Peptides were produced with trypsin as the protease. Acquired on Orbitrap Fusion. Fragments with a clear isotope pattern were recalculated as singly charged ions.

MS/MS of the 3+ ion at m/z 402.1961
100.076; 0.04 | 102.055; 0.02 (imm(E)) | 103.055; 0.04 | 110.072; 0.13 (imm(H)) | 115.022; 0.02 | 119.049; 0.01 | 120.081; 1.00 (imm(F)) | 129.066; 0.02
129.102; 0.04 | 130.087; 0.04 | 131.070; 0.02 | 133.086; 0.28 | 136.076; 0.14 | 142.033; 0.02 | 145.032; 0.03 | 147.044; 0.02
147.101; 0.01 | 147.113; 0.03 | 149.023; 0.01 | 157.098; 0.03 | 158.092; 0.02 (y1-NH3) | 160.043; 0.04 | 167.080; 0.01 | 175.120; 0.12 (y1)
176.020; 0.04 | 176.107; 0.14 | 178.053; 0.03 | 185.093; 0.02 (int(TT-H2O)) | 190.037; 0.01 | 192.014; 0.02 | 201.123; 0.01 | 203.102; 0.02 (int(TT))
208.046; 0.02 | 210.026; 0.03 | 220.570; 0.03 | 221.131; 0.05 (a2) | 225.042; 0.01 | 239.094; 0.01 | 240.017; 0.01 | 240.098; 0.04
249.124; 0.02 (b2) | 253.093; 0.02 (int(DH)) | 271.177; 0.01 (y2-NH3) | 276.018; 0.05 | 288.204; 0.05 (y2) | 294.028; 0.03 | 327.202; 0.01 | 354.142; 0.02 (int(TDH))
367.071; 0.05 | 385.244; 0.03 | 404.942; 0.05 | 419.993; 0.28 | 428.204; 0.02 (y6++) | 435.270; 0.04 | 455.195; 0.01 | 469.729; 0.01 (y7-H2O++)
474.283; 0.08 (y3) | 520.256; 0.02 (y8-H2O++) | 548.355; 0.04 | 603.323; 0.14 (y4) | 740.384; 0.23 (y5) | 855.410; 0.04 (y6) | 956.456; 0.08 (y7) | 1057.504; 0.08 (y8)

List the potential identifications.
FTTDHEWLR (99%)

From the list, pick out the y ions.
y1, y2, y3, y4, y5, y6, y7 and y8.